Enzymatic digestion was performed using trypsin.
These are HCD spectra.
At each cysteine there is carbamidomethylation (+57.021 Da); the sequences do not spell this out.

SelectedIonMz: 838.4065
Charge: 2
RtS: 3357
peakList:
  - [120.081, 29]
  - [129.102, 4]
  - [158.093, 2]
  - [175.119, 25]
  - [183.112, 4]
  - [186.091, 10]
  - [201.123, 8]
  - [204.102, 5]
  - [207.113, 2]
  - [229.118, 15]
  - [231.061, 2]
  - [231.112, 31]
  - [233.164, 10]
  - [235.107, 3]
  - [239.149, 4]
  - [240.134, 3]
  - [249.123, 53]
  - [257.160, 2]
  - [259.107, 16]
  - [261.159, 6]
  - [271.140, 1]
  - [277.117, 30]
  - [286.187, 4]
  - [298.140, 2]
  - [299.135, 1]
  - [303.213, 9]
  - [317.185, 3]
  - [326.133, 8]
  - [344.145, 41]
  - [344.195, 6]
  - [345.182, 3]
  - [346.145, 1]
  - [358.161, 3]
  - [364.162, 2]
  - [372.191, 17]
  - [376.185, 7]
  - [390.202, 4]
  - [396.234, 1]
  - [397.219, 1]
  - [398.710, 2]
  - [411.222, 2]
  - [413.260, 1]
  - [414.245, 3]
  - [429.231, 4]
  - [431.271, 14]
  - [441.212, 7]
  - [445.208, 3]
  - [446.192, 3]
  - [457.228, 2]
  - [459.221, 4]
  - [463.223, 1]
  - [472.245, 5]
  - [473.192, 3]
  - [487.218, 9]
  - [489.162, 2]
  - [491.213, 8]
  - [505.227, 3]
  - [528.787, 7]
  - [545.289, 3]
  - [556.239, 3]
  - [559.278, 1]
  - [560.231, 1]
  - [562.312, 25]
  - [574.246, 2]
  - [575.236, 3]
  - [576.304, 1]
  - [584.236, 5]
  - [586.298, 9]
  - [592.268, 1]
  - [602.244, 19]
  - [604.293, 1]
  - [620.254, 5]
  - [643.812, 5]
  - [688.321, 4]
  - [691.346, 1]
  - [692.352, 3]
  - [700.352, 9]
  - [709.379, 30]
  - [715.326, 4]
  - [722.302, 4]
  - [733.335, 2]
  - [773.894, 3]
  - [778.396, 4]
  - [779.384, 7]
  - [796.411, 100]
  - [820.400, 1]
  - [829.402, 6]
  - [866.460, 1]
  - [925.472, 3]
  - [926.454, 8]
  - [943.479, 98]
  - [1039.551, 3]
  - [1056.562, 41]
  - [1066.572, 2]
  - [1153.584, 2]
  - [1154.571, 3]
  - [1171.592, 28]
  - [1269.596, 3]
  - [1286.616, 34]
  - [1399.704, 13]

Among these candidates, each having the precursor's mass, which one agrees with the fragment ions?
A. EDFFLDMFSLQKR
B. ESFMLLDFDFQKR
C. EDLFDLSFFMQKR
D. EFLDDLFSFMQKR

EFLDDLFSFMQKR (D). Per candidate, the matched b and y ions number 4 for A, 4 for B, 16 for C and 23 for D.

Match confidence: 0.99
Matched peaks: F immonium 120.08 | y_1-NH3 158.09 | y_1 175.12 | int. LD-CO 201.12 | int. FS-CO 207.11 | int. LD 229.12 | int. DD 231.06 | int. FL-CO 233.16 | int. FS 235.11 | a_2 249.12 | int. QK 257.16 | b_2-H2O 259.11 | int. FL 261.16 | b_2 277.12 | y_2-NH3 286.19 | y_2 303.21 | int. LDD 344.15 | b_3-H2O 372.19 | int. FLD 376.19 | b_3 390.20 | y_6 2+ 398.71 | y_3-H2O 413.26 | y_3-NH3 414.25 | y_3 431.27 | int. LDDL 457.23 | y_7 2+ 472.25 | b_4-H2O 487.22 | int. FLDD 491.21 | b_4 505.23 | y_8 2+ 528.79 | y_4-NH3 545.29 | y_4 562.31 | y_9 2+ 586.30 | b_5-H2O 602.24 | b_5 620.25 | y_10 2+ 643.81 | y_11-H2O 2+ 691.35 | y_5-NH3 692.35 | y_11 2+ 700.35 | y_5 709.38 | b_6-H2O 715.33 | b_6 733.34 | y_12 2+ 773.89 | y_6-H2O 778.40 | y_6-NH3 779.38 | y_6 796.41 | parent-H2O 2+ 829.40 | y_7-H2O 925.47 | y_7-NH3 926.45 | y_7 943.48 | y_8 1056.56 | y_9-H2O 1153.58 | y_9-NH3 1154.57 | y_9 1171.59 | y_10-NH3 1269.60 | y_10 1286.62 | y_11 1399.70